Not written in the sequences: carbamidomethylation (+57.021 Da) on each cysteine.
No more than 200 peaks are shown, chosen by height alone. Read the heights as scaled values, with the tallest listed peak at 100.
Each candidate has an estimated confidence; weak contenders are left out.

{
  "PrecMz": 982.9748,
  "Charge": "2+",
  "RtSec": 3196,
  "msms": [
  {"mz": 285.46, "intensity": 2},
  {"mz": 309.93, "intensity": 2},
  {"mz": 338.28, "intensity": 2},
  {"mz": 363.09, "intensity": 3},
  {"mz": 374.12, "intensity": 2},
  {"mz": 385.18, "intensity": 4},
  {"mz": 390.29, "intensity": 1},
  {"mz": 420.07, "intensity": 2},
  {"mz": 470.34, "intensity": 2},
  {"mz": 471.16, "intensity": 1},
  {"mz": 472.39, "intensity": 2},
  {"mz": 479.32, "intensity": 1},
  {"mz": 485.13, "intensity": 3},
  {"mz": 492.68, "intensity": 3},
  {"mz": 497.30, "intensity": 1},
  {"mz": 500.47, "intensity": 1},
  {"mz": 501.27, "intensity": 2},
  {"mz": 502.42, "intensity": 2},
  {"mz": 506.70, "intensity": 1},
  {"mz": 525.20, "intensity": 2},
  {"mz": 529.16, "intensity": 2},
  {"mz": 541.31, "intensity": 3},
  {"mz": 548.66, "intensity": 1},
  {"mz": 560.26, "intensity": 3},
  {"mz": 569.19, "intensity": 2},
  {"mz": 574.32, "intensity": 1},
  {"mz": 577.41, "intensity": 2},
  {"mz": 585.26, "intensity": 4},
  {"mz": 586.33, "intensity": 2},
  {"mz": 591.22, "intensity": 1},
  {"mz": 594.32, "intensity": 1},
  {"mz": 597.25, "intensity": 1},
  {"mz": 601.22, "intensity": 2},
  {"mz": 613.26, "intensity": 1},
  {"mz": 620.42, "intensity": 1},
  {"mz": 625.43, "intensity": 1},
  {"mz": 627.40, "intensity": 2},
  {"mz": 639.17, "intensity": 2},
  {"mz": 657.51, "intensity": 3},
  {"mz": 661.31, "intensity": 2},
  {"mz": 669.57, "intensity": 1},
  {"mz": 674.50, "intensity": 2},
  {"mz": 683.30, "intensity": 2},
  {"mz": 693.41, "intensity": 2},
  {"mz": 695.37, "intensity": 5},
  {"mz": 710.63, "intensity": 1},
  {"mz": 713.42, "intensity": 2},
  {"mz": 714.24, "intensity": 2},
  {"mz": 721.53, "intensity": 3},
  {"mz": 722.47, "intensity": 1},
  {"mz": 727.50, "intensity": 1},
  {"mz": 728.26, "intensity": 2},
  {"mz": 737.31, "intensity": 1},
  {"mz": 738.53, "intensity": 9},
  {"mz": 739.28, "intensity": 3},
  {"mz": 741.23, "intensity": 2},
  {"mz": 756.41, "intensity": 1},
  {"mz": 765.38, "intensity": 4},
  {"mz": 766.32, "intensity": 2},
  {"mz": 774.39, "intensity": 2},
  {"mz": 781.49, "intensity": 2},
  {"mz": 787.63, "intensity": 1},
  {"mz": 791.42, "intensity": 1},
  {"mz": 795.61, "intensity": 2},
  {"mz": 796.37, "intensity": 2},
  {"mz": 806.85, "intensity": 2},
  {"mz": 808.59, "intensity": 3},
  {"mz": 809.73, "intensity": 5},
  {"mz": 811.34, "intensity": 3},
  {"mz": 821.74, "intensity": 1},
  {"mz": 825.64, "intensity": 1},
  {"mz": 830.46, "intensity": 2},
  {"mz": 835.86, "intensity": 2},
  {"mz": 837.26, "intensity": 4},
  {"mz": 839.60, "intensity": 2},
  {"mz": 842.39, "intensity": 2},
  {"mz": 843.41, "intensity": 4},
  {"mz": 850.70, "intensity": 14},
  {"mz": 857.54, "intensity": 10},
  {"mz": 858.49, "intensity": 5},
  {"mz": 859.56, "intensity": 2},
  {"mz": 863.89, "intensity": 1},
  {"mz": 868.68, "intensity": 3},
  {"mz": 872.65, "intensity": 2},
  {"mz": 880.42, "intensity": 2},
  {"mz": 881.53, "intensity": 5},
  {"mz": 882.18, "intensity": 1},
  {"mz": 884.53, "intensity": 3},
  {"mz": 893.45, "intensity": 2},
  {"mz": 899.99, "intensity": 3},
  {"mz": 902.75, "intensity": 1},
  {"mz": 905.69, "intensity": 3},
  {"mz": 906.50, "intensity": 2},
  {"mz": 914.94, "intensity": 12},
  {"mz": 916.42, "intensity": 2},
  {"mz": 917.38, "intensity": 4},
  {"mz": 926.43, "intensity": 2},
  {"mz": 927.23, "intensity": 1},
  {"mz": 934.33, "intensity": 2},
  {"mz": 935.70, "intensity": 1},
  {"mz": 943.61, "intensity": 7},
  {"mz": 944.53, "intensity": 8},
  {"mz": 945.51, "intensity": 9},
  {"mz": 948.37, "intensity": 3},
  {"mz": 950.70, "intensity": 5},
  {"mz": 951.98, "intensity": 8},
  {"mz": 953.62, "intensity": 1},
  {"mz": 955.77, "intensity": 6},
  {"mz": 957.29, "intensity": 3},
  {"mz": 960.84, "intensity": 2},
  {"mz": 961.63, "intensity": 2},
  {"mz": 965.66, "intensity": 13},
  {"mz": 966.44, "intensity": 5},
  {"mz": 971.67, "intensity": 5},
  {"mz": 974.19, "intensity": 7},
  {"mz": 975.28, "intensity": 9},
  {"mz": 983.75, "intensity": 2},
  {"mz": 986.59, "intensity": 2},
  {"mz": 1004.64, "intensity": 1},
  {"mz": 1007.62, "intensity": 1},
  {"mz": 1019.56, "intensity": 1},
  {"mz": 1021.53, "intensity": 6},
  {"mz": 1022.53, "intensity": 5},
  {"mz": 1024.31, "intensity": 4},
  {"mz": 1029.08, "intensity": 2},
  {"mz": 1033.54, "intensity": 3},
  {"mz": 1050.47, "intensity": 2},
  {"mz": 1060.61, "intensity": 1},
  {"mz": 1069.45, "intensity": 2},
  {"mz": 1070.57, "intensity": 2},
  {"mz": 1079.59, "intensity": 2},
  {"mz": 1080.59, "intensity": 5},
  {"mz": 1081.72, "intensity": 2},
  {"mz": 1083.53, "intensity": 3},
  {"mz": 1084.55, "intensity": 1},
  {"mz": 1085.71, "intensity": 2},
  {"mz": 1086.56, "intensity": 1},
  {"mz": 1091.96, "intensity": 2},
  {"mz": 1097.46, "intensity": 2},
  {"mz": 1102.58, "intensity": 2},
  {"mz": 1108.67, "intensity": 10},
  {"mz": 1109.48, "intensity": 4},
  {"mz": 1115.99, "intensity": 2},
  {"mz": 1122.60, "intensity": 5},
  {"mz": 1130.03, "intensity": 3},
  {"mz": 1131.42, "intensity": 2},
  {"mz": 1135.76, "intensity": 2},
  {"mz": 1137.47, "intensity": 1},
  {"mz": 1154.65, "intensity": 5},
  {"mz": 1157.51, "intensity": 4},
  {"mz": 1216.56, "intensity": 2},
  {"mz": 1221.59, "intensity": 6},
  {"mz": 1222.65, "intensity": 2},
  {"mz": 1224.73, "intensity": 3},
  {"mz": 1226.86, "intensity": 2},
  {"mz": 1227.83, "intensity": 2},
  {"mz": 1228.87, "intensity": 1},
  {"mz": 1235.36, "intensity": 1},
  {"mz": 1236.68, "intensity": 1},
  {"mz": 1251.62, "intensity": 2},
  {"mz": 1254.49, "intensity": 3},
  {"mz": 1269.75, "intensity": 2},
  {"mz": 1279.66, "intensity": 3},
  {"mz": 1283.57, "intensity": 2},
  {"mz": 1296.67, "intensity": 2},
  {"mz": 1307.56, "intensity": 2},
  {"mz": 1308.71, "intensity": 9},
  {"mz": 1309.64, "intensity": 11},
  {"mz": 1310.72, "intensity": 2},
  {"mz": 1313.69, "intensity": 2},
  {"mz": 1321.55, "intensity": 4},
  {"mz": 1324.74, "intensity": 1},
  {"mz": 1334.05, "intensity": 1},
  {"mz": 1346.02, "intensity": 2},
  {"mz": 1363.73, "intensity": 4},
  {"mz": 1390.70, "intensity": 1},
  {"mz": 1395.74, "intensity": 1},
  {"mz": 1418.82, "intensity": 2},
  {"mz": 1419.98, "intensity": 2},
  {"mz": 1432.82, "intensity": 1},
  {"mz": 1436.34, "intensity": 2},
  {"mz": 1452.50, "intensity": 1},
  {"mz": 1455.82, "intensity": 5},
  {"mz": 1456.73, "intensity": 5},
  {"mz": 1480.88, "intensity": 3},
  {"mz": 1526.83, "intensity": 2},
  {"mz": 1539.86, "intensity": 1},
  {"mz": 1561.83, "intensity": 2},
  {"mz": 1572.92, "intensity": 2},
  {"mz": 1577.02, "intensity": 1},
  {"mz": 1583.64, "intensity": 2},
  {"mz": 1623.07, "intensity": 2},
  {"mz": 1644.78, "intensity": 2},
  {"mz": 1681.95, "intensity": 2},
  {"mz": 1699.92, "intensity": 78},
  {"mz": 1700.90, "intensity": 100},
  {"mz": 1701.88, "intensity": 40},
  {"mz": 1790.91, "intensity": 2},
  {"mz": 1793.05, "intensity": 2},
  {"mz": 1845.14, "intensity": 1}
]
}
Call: HKPFFSNYSPQFYFR
Confidence: 99%
Mods: none
Matched intensity: 38%
Backbone bonds with an ion: 9 of 14
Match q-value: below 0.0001
Protein: Elongation factor Tu (tuf, U1G9Y4)
Residues: 323-337
Taxon: Cutibacterium granulosum
Peak annotations: {"1700.90": "y13 M+1", "1699.92": "y13", "850.70": "y13^2+", "914.94": "y14^2+", "1108.67": "b9", "857.54": "y6", "1308.71": "y10", "944.53": "y7", "1021.53": "b8", "1221.59": "y9", "1080.59": "a9", "1456.73": "y11 M+1", "1022.53": "b8 M+1", "858.49": "b7", "1455.82": "y11", "1109.48": "b9 M+1", "657.51": "b5", "1480.88": "b12", "1222.65": "y9 M+1", "839.60": "y6-18", "859.56": "b7 M+1"}

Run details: Material from Cutibacterium granulosum DSM 20700 was analysed. Enzymatic digestion was performed using trypsin. The instrument in this experiment was Orbitrap Fusion Lumos; ions were fragmented by CID. Fragment masses are of low resolution, good to about 0.5 m/z.